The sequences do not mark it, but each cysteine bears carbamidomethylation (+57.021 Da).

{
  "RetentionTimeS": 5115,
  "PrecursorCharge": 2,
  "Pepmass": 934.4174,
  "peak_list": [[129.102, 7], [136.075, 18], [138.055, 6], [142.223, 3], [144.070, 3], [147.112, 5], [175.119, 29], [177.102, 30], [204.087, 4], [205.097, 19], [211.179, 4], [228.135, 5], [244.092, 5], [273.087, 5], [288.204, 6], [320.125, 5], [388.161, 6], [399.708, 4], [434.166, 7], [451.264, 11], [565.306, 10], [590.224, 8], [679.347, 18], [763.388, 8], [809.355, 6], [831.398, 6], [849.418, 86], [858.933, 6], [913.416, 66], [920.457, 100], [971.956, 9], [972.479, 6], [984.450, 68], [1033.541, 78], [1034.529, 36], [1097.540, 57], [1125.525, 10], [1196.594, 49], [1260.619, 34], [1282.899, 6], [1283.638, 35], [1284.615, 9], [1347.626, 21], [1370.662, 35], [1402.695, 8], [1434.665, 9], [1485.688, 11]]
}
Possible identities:
1) GFGGDSSYLASM[+15.9949]NNYIR [almost certain]
Modifications: oxidation on M12
Elemental formula: C80H118N22O28S
Monoisotopic mass: 1866.8207 Da
Precursor mass error: -0.2 ppm
Share of listed intensity explained: 78%
Cleavages seen: 12 of 16
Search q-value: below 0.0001
Protein: Ras GTPase-activating-like protein IQGAP1,Ras GTPase-activating-like protein IQGAP3,Ras GTPase-activating-like protein IQGAP2 (MEDL_30399, A0A8S3S8P5)
Protein positions: 1006-1022
Stretches of unproven order: G1-F2, G3-D5, S11-M12
Peaks accounted for: 136.08 is imm Y, 175.12 is y1, 177.10 is a2, 205.10 is b2, 288.20 is y2, 434.17 is b5, 451.26 is y3, 565.31 is y4, 590.22 is b7-H2O, 679.35 is y5, 809.36 is y6-NH3, 849.42 is y7-CH4SO, 913.42 is y7, 920.46 is y8-CH4SO, 984.45 is y8, 1033.54 is y9-CH4SO, 1097.54 is y9, 1260.62 is y10, 1283.64 is y11-CH4SO, 1347.63 is y11, 1370.66 is y12-CH4SO, 1434.67 is y12, 1485.69 is y13-CH4SO

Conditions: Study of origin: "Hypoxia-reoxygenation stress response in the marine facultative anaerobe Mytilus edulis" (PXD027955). The sample derives from Mytilus edulis. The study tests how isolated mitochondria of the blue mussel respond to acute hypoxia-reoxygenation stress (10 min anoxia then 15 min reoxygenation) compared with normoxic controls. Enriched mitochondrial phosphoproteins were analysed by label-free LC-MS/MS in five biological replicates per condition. Conditions of this sample: material: digestive gland mitochondria; extract: phosphoprotein enrichment; treatment: hypoxia-reoxygenation (10 min anoxia, 15 min reoxygenation). The enzyme used for digestion was trypsin. The experiment used Q Exactive as its mass spectrometer.